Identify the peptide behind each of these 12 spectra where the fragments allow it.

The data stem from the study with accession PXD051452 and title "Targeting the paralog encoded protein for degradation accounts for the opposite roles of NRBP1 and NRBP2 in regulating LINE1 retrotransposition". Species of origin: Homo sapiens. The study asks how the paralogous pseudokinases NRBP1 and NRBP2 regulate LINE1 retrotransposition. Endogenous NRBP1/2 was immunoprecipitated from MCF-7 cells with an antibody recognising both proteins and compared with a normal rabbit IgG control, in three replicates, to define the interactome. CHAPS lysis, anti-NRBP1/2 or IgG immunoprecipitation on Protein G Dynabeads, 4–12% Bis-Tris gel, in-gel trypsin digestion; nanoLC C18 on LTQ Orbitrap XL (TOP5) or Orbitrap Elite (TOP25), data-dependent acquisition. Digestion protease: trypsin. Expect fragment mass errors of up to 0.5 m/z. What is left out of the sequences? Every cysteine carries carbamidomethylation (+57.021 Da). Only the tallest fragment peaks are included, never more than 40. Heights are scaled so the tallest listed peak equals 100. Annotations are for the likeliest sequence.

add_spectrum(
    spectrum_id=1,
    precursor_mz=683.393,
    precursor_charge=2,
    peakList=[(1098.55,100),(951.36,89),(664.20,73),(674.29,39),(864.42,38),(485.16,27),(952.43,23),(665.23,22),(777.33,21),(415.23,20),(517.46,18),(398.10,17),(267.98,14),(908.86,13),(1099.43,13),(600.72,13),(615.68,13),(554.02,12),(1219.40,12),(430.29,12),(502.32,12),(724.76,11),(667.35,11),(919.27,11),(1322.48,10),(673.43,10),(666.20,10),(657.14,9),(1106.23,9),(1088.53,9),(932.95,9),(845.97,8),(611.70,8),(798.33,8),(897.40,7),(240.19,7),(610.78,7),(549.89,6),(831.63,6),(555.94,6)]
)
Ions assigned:
| m/z | ion |
|---|---|
| 430.29 | y4 |
| 517.46 | y5 +S |
| 664.20 | y6 +F |
| 777.33 | y7 +L |
| 864.42 | y8 +S |
| 951.36 | y9 +S |
| 1098.55 | y10 +F |
| 549.89 | y10^2+ |
| 267.98 | b2 +[+26.0157]-QL |
| 415.23 | b3 +F |
| 502.32 | b4 +S |
| 1219.40 | b11 |
| 398.10 | b3-NH3 |
| 485.16 | b4-NH3 |
| 919.27 | b8-NH3 |
| 1088.53 | b10-H2O |
| 240.19 | a2 |
| 674.29 | p-H2O^2+ |
| 665.23 | y6 M+1 |
| 952.43 | y9 M+1 |
| 1099.43 | y10 M+1 |
Call: [+26.0157]-QLFSSLFSGILK
Confidence in the match: fair, 75%

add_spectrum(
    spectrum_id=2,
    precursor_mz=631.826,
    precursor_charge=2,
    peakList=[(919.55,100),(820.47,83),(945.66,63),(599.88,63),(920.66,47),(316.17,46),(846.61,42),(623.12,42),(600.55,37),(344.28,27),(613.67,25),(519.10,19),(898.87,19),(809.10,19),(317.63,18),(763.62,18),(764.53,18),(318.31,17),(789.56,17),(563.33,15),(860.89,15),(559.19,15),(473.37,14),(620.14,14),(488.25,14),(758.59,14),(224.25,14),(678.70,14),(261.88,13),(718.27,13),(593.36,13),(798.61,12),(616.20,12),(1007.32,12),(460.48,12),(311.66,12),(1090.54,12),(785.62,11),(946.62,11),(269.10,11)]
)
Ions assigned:
| m/z | ion |
|---|---|
| 763.62 | y6 |
| 820.47 | y7 +G |
| 919.55 | y8 +V |
| 460.48 | y8^2+ |
| 344.28 | b3 +[+42.0106]-MGI |
| 316.17 | a3 |
| 623.12 | p-H2O^2+ |
| 920.66 | y8 M+1 |
Call: [+42.0106]-MGIVGPEFKDK
Confidence in the match: fair, 65%

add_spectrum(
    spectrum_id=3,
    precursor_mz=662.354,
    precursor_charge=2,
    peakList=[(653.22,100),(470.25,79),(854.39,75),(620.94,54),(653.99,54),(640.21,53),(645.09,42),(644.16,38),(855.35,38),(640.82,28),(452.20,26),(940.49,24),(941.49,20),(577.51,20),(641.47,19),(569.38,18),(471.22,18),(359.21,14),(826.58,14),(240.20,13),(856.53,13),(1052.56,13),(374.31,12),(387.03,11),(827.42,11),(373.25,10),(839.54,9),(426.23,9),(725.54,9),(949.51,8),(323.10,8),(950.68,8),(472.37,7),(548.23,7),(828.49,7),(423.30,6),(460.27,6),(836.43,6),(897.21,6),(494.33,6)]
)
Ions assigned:
| m/z | ion |
|---|---|
| 373.25 | y3 +TPR |
| 470.25 | y4 +P |
| 577.51 | y10^2+ |
| 620.94 | y11^2+ +S |
| 569.38 | b6 |
| 725.54 | b7 +R |
| 854.39 | b8 +E |
| 1052.56 | b10 +PT |
| 452.20 | y4-H2O |
| 839.54 | y7-NH3 |
| 940.49 | y8-NH3 |
| 836.43 | b8-H2O |
| 240.20 | a3 |
| 653.22 | p-H2O^2+ |
| 471.22 | y4 M+1 |
| 855.35 | b8 M+1 |
Call: [+26.0157]-GSPVTTREPTPR
Confidence in the match: good, 85%

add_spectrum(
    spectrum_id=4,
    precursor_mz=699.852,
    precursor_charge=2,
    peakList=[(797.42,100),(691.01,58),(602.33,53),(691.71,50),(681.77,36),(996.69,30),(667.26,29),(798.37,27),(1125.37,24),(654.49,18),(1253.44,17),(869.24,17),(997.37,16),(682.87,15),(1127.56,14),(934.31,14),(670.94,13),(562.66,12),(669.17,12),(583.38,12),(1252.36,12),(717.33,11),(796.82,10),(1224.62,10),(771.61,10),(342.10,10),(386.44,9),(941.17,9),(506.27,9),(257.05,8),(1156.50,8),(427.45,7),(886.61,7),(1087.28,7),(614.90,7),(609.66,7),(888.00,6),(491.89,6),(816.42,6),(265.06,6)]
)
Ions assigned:
| m/z | ion |
|---|---|
| 602.33 | y5 |
| 717.33 | y6 +D |
| 816.42 | y7 +V |
| 583.38 | b5 |
| 797.42 | b7 +VD |
| 996.69 | b9 +AQ |
| 257.05 | y2-H2O |
| 1224.62 | a11 |
| 691.01 | p-H2O^2+ |
| 691.71 | p-NH3^2+ |
| 798.37 | b7 M+1 |
Call: [+26.0157]-REEAAVDAQQQK
Confidence in the match: tentative, 60%

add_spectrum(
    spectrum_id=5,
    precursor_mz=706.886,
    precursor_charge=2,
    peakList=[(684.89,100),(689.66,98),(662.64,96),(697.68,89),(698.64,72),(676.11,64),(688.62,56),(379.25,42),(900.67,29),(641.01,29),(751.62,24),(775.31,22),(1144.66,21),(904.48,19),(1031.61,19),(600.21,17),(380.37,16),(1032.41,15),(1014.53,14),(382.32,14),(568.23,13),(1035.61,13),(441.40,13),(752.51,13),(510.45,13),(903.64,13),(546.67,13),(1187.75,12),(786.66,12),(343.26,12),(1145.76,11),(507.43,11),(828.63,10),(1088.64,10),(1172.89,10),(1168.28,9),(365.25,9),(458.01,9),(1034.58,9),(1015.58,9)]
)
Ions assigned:
| m/z | ion |
|---|---|
| 379.25 | y3 +FGR |
| 662.64 | y6 +PAD |
| 775.31 | y7 +L |
| 903.64 | y8 +Q |
| 1031.61 | y9 +Q |
| 1144.66 | y10 +L |
| 382.32 | b3 +[+26.0157]-NKL |
| 510.45 | b4 +Q |
| 751.62 | b6 +QL |
| 1034.58 | b9 +PAD |
| 1014.53 | y9-NH3 |
| 365.25 | b3-NH3 |
| 697.68 | p-H2O^2+ |
| 752.51 | b6 M+1 |
| 1015.58 | y9-NH3 M+1 |
| 1032.41 | y9 M+1 |
| 1145.76 | y10 M+1 |
Call: [+26.0157]-NKLQQLPADFGR
Confidence in the match: good, 85%

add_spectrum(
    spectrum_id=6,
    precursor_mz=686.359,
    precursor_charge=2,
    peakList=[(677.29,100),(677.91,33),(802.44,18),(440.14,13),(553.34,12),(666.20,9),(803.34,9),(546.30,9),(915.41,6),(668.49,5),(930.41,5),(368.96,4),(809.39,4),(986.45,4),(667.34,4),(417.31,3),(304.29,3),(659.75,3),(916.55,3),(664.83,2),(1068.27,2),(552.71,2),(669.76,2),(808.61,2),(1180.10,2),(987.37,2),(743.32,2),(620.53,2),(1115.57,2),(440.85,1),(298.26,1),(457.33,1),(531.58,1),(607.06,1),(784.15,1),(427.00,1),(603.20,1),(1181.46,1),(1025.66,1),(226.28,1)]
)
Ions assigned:
| m/z | ion |
|---|---|
| 304.29 | y2 +ER |
| 417.31 | y3 +I |
| 546.30 | y4 +E |
| 802.44 | y6 +LE[+14.0157] |
| 915.41 | y7 +L |
| 986.45 | y8 +A |
| 368.96 | b3-NH3 |
| 440.14 | b4-NH3 |
| 553.34 | b5-NH3 |
| 666.20 | b6-NH3 |
| 809.39 | b7-NH3 |
| 677.29 | p-H2O^2+ |
| 667.34 | b6-NH3 M+1 |
| 803.34 | y6 M+1 |
| 916.55 | y7 M+1 |
| 987.37 | y8 M+1 |
Call: QEQALLE[+14.0157]EIER
Confidence in the match: good, 90%

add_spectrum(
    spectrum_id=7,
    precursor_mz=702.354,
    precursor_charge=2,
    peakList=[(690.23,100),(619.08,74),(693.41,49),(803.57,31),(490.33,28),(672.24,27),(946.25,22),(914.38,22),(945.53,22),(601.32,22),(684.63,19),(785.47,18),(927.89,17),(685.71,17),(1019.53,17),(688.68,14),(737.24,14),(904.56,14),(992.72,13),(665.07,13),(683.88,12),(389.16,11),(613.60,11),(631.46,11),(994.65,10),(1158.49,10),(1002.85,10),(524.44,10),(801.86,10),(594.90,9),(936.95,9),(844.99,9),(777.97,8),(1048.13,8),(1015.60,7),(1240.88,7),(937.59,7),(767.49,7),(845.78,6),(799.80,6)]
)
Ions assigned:
| m/z | ion |
|---|---|
| 389.16 | y3 +E[+14.0157]AR |
| 490.33 | y4 +T |
| 619.08 | y5 +E |
| 690.23 | y6 +A |
| 803.57 | y7 +L |
| 904.56 | y8 +T |
| 1019.53 | y9 +D |
| 631.46 | y11^2+ +LE |
| 601.32 | b6 |
| 785.47 | b8 +LA |
| 914.38 | b9 +E |
| 1015.60 | b10 +T |
| 1158.49 | b11 +E[+14.0157] |
| 767.49 | b8-H2O |
| 693.41 | p-H2O^2+ |
Call: AALEDTLAETE[+14.0157]AR
Confidence in the match: good, 90%

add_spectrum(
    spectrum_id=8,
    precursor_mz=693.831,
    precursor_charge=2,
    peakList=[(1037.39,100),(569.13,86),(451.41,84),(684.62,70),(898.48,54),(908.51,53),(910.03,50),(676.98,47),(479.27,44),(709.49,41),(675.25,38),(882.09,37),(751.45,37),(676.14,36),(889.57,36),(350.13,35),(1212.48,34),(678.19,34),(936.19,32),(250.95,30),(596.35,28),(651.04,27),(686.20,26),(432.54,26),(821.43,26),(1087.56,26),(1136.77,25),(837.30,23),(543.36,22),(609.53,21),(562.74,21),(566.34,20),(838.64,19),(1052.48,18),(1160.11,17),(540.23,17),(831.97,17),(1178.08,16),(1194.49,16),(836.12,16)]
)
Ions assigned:
| m/z | ion |
|---|---|
| 451.41 | y3 +YLR |
| 566.34 | y4 +D |
| 709.49 | y5 +E[+14.0157] |
| 837.30 | y6 +Q |
| 908.51 | y7 +A |
| 1037.39 | y8 +E |
| 1136.77 | y9 +V |
| 569.13 | y9^2+ |
| 250.95 | b2 +SY |
| 350.13 | b3 +V |
| 479.27 | b4 +E |
| 821.43 | b7 +AQE[+14.0157] |
| 936.19 | b8 +D |
| 1212.48 | b10 +YL |
| 1194.49 | b10-H2O |
| 684.62 | p-H2O^2+ |
Call: SYVEAQE[+14.0157]DYLR
Confidence in the match: good, 90%

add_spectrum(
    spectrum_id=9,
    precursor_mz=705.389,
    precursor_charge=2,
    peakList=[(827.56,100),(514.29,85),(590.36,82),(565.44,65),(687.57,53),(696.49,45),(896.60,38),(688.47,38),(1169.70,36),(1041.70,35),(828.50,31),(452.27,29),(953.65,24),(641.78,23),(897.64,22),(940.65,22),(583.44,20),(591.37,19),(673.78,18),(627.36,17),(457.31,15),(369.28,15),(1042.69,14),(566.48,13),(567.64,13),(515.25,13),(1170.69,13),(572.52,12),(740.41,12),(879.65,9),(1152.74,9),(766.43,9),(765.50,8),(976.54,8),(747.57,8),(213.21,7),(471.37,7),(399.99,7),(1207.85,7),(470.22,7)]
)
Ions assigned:
| m/z | ion |
|---|---|
| 457.31 | y3 +YM[+15.9949]K |
| 514.29 | y4 +G |
| 627.36 | y5 +L |
| 740.41 | y6 +L |
| 827.56 | y7 +S |
| 940.65 | y8 +I |
| 1041.70 | y9 +T |
| 1169.70 | y10 +Q |
| 369.28 | b3 +[+26.0157]-TLQ |
| 470.22 | b4 +T |
| 583.44 | b5 +I |
| 896.60 | b8 +SLL |
| 953.65 | b9 +G |
| 1152.74 | y10-NH3 |
| 452.27 | b4-H2O |
| 565.44 | b5-H2O |
| 765.50 | b7-H2O |
| 766.43 | b7-NH3 |
| 879.65 | b8-NH3 |
| 213.21 | a2 |
| 696.49 | p-H2O^2+ |
| 515.25 | y4 M+1 |
| 828.50 | y7 M+1 |
| 897.64 | b8 M+1 |
| 1042.69 | y9 M+1 |
| 1170.69 | y10 M+1 |
Call: [+26.0157]-TLQTISLLGYM[+15.9949]K
Confidence in the match: fair, 80%

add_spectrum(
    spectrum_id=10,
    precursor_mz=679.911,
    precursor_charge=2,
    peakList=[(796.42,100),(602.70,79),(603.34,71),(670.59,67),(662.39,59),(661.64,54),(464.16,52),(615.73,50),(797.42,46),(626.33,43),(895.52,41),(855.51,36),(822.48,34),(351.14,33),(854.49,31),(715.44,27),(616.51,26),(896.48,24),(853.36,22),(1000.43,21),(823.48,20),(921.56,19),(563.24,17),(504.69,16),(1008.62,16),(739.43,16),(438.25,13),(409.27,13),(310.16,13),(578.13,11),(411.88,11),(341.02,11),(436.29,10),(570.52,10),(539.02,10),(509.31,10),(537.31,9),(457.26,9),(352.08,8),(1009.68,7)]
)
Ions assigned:
| m/z | ion |
|---|---|
| 457.26 | y4 |
| 796.42 | y7 +PEL |
| 895.52 | y8 +V |
| 1008.62 | y9 +I |
| 504.69 | y9^2+ |
| 602.70 | y11^2+ +PV |
| 351.14 | b4 |
| 464.16 | b5 +I |
| 563.24 | b6 +V |
| 436.29 | a5 |
| 670.59 | p-H2O^2+ |
| 352.08 | b4 M+1 |
| 797.42 | y7 M+1 |
| 896.48 | y8 M+1 |
| 1009.68 | y9 M+1 |
Call: [+26.0157]-GAPVIVPELGKPR
Confidence in the match: fair, 65%

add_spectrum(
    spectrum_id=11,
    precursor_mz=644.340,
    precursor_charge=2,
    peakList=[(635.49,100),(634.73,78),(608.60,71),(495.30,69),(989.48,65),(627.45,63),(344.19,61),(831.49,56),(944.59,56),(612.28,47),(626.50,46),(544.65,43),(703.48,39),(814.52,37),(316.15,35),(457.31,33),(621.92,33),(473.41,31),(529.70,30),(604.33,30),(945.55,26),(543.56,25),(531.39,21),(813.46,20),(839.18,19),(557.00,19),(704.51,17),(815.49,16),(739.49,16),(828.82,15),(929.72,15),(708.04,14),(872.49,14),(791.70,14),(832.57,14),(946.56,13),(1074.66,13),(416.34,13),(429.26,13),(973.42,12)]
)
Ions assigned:
| m/z | ion |
|---|---|
| 416.34 | y3 +QLR |
| 531.39 | y4 +D |
| 703.48 | y6 +TA |
| 831.49 | y7 +Q |
| 944.59 | y8 +I |
| 529.70 | y9^2+ +L |
| 344.19 | b3 +[+42.0106]-MGL |
| 457.31 | b4 +I |
| 872.49 | b8 |
| 813.46 | y7-H2O |
| 739.49 | b7-H2O |
| 316.15 | a3 |
| 429.26 | a4 |
| 635.49 | p-H2O^2+ |
| 704.51 | y6 M+1 |
| 832.57 | y7 M+1 |
| 945.55 | y8 M+1 |
Call: [+42.0106]-MGLIQTADQLR
Confidence in the match: fair, 80%

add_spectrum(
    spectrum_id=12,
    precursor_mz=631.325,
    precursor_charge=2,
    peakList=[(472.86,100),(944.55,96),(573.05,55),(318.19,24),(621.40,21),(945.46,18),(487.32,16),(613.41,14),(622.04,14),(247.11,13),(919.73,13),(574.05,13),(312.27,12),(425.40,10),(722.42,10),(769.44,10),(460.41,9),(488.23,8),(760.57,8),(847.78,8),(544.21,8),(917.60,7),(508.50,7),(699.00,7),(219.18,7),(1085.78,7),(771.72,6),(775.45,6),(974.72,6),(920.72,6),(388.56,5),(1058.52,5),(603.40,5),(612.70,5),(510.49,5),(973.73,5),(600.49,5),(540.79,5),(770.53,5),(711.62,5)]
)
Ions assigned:
| m/z | ion |
|---|---|
| 487.32 | y5 |
| 760.57 | y8 +SAD |
| 944.55 | y10 +PS |
| 472.86 | y10^2+ |
| 508.50 | y11^2+ +A |
| 247.11 | b2 +[+26.0157]-YG |
| 318.19 | b3 +A |
| 775.45 | b8 |
| 1058.52 | b11 +LGL |
| 219.18 | a2 |
Call: [+26.0157]-YGAPSSADLGLGK
Confidence in the match: fair, 80%